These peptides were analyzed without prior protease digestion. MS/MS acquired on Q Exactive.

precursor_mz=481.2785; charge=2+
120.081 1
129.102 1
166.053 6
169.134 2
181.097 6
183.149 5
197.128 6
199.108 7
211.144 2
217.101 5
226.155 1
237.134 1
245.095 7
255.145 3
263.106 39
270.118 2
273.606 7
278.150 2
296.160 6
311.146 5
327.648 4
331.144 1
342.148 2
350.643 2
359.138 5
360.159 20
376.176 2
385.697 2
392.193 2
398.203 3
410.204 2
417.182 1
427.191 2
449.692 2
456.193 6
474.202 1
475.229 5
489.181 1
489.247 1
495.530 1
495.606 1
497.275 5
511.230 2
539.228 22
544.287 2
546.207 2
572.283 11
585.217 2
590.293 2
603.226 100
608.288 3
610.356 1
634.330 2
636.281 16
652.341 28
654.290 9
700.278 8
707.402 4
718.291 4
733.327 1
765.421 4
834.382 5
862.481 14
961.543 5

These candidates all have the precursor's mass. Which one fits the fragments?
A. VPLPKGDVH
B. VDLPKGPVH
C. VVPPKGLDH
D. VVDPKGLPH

Option A, VPLPKGDVH. Matched b and y ions per candidate: 8 for A, 4 for B, 1 for C and 1 for D.

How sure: 0.99
Fragment ions: 169.134 -> a2 | 197.128 -> b2 | 237.134 -> y2-H2O | 255.145 -> y2 | 278.150 -> y5++ | 427.191 -> y4 | 634.330 -> y6-H2O | 652.341 -> y6 | 707.402 -> b7 | 765.421 -> y7 | 862.481 -> y8 | 961.543 -> precursor